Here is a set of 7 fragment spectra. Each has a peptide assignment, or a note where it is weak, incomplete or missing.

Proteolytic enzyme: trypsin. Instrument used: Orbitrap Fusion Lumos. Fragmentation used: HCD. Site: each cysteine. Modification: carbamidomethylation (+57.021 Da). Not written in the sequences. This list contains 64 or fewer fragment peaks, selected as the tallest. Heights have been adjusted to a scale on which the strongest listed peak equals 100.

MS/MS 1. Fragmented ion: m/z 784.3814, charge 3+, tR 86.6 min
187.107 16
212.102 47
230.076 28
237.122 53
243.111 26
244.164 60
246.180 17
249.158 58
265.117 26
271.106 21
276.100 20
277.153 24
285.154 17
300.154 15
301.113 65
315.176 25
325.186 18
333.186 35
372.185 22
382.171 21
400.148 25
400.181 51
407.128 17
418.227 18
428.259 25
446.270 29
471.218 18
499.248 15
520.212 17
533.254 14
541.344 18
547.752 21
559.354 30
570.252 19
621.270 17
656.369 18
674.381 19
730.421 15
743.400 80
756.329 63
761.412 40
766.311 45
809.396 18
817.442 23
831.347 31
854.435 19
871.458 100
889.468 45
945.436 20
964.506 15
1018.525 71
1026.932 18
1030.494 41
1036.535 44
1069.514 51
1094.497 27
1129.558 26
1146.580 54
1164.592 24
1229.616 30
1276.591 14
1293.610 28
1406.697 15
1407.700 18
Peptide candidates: no peptide assigned
Measured neutral mass: 2350.122 Da

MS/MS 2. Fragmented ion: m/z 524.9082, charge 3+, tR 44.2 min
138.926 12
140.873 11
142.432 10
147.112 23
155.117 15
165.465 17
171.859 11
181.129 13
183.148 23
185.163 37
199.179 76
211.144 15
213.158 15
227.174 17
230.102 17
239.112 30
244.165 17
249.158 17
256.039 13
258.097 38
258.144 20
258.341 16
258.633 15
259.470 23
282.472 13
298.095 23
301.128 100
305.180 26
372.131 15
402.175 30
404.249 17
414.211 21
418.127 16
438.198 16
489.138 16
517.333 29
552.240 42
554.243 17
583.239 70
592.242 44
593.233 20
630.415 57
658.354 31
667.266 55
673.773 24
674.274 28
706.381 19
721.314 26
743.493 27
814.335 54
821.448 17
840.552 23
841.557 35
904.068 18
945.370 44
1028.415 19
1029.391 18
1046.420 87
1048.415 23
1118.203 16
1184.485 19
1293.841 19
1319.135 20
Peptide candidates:
  IIYHTMFDNM(diox)QK | high
Formula: C69H105N17O21S2; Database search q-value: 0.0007; Measured neutral mass: 1571.703 Da
Peak identities: 147.112 = y1 +K, 438.198 = y3 +M(diox)Q, 552.240 = y4 +N, 667.266 = y5 +D, 814.335 = y6 +F, 945.370 = y7 +M, 1046.420 = y8 +T, 592.242 = y9++ +H, 673.773 = y10++ +Y, 227.174 = b2 +II, 258.144 = y2-NH3, 1028.415 = y8-H2O, 1029.391 = y8-NH3, 583.239 = y9-H2O++, 721.314 = y11-H2O++, 199.179 = a2, 402.175 = internal-YHT, 414.211 = internal-IYH, 674.274 = y10++ isotope

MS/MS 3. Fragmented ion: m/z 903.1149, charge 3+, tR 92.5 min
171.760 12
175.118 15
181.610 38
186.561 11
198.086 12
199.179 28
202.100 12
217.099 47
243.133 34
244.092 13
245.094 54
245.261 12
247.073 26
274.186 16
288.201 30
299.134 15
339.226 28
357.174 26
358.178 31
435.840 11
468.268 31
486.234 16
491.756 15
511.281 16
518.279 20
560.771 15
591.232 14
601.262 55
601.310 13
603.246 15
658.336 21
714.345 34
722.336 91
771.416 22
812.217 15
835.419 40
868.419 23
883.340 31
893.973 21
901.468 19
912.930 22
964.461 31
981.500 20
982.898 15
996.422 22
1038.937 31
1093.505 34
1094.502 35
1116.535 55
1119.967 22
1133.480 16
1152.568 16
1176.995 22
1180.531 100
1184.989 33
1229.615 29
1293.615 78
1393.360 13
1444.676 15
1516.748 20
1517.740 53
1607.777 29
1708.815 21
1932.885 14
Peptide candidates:
  (ac)-AMLQDIATLTGGTVISEEIGM(ox)ELEK | high
Formula: C115H195N27O43S2; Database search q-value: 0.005; Measured neutral mass: 2706.323 Da
Peak identities: 518.279 = y4, 722.336 = y6 +GM(ox), 835.419 = y7 +I, 964.461 = y8 +E, 1093.505 = y9 +E, 1180.531 = y10 +S, 1293.615 = y11 +I, 1607.777 = y15, 1708.815 = y16 +T, 245.094 = b2 +(ac)-AM, 358.178 = b3 +L, 486.234 = b4 +Q, 601.262 = b5 +D, 714.345 = b6 +I, 658.336 = y6-CH4SO, 771.416 = y7-CH4SO, 1116.535 = y10-CH4SO, 1229.615 = y11-CH4SO, 868.419 = b8-H2O, 981.500 = b9-H2O, 217.099 = a2, 243.133 = internal-EI, 244.092 = internal-QD, 357.174 = internal-LQD, 1094.502 = y9 isotope

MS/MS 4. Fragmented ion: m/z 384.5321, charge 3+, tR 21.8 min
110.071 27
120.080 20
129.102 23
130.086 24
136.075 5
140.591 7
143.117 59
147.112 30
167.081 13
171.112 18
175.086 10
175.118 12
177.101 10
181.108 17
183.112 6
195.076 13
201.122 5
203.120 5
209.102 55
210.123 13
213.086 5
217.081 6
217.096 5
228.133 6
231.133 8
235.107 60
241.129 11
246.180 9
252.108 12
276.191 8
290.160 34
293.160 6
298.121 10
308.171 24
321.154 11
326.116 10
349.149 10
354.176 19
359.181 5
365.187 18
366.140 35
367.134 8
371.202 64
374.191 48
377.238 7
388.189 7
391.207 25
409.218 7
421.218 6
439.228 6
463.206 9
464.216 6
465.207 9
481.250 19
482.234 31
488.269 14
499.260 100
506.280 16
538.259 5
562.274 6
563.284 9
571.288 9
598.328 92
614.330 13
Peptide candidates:
  HAVTEAS(-h2o)PMVK | moderate
Measured neutral mass: 1150.574 Da
Peak identities: 147.112 = y1 +K, 246.180 = y2 +V, 614.330 = y6, 209.102 = b2 +HA, 308.171 = b3 +V, 409.218 = b4 +T, 538.259 = b5 +E, 388.189 = b8++ +AS(-h2o)P, 129.102 = y1-H2O, 130.086 = y1-NH3, 290.160 = b3-H2O, 391.207 = b4-H2O, 181.108 = a2, 298.121 = internal-S(-h2o)PM, 110.071 = imm. H

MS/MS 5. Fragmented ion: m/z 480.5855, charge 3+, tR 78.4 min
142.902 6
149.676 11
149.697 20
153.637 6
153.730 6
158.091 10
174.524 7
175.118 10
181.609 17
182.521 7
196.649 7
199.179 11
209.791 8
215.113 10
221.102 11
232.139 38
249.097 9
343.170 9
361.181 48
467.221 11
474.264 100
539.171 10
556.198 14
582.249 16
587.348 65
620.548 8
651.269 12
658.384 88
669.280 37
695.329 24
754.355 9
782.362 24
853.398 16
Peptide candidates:
  GNTGEN(-nh3)LLALLEGR | very low
  GN(-nh3)TGENLLALLEGR | very low
Measured neutral mass: 1438.735 Da
Peak identities for the first candidate: 175.118 = y1 +R, 232.139 = y2 +G, 361.181 = y3 +E, 474.264 = y4 +L, 587.348 = y5 +L, 658.384 = y6 +A, 556.198 = b6, 669.280 = b7 +L, 782.362 = b8 +L, 853.398 = b9 +A, 158.091 = y1-NH3, 215.113 = y2-NH3, 343.170 = y3-H2O, 539.171 = b6-NH3, 651.269 = b7-H2O

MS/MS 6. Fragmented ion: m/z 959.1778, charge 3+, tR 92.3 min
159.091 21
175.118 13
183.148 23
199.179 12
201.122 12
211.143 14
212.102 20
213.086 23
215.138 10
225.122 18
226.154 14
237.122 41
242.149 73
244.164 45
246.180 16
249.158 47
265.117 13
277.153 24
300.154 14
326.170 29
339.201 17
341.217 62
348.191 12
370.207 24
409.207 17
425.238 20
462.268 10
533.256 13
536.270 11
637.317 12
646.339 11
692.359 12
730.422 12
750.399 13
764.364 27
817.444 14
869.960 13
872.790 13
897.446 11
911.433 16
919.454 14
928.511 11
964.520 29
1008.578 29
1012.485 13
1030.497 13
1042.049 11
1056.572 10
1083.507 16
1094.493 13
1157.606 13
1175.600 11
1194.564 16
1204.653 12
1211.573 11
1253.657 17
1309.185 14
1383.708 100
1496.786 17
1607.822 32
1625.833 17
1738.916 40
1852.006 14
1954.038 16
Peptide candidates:
  LQQPDIVETLIT(fo)LPETQLKEYFTK | low
Measured neutral mass: 2874.512 Da
Peak identities: 928.511 = y7, 1056.572 = y8 +Q, 1157.606 = y9 +T, 1383.708 = y11 +PE, 692.359 = y11++, 1496.786 = y12 +L, 1625.833 = y13 +T(fo), 1738.916 = y14 +I, 869.960 = y14++, 1852.006 = y15 +L, 1253.657 = y21++, 242.149 = b2 +LQ, 370.207 = b3 +Q, 1607.822 = y13-H2O, 1309.185 = y22-NH3++, 225.122 = b2-NH3, 326.170 = internal-PDI, 425.238 = internal-PDIV

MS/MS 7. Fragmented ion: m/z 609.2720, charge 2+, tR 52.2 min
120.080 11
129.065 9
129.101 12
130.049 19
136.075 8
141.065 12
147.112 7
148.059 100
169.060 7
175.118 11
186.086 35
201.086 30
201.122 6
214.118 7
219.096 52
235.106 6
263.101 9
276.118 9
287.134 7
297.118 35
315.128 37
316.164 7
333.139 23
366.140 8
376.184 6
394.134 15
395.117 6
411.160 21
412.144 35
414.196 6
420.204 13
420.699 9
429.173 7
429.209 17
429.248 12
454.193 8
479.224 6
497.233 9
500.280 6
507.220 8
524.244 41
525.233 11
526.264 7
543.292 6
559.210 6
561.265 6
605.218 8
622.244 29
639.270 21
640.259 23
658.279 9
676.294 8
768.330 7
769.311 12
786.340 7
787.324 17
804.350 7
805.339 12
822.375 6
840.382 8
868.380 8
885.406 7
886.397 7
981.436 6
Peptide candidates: no confident match
Measured neutral mass: 1216.529 Da